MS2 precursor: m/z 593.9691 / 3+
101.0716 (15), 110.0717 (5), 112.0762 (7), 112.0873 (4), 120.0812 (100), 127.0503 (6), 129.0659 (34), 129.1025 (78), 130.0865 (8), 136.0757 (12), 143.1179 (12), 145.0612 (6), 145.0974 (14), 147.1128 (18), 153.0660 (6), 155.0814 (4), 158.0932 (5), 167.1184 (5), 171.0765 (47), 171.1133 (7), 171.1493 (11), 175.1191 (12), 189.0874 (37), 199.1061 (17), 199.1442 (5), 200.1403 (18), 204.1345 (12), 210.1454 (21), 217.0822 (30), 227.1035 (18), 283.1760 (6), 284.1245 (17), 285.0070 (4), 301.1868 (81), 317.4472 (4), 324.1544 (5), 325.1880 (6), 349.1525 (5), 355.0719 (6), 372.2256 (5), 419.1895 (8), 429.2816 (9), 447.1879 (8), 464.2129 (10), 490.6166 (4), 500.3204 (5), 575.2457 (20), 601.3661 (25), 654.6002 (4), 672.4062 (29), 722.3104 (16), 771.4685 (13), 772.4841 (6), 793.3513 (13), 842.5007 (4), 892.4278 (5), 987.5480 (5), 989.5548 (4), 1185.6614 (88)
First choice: TDPEGYQFAVATAKPGK (confidence 0.99)
Theoretical neutral mass: 1778.8839 Da | Precursor error: +0.9 ppm | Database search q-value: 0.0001 | Protein: Lipopolysaccharide export system protein LptA (lptA, Q0KEN2) | Location: 82-98 | Organism: Cupriavidus necator | Precursor neutral mass: 1778.885 Da | Stretches of unproven order: T1-D2, P3-F8
Annotation:
101.0716 15 Q immonium
110.0717 5 n/a
112.0762 7 n/a
112.0873 4 n/a
120.0812 100 F immonium
127.0503 6 n/a
129.0659 34 n/a
129.1025 78 y1-H2O
130.0865 8 y1-NH3
136.0757 12 Y immonium
143.1179 12 n/a
145.0612 6 n/a
145.0974 14 n/a
147.1128 18 y1
153.0660 6 n/a
155.0814 4 n/a
158.0932 5 n/a
167.1184 5 n/a
171.0765 47 n/a
171.1133 7 n/a
171.1493 11 n/a
175.1191 12 n/a
189.0874 37 a2
199.1061 17 n/a
199.1442 5 n/a
200.1403 18 n/a
204.1345 12 y2
210.1454 21 n/a
217.0822 30 b2
227.1035 18 n/a
283.1760 6 y3-H2O
284.1245 17 int PEG
285.0070 4 n/a
301.1868 81 y3
317.4472 4 n/a
324.1544 5 n/a
325.1880 6 n/a
349.1525 5 int GYQ
355.0719 6 n/a
372.2256 5 int ATAK
419.1895 8 n/a
429.2816 9 y4
447.1879 8 int PEGY
464.2129 10 n/a
490.6166 4 n/a
500.3204 5 y5
575.2457 20 int PEGYQ
601.3661 25 y6
654.6002 4 n/a
672.4062 29 y7
722.3104 16 int PEGYQF
771.4685 13 y8
772.4841 6 n/a
793.3513 13 n/a
842.5007 4 y9
892.4278 5 n/a
987.5480 5 n/a
989.5548 4 n/a
1185.6614 88 n/a

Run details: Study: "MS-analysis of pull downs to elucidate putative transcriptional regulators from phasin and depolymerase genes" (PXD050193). The sample originates from Cupriavidus necator H16. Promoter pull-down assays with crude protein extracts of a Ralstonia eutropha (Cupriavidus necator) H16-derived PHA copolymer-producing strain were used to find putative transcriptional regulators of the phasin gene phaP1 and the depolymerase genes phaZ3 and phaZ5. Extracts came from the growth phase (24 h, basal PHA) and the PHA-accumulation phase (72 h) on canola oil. Experimental condition: strain: Re2058/pCB113 (derived from H16); material: promoter pull-down eluate from crude protein extract; medium: mineral salts medium with canola oil and urea; treatment: promoter DNA pull-down. The sample was digested using trypsin. Acquisition instrument: Q Exactive HF. Processing: isotope clusters collapsed and converted to charge 1; other peaks left as measured.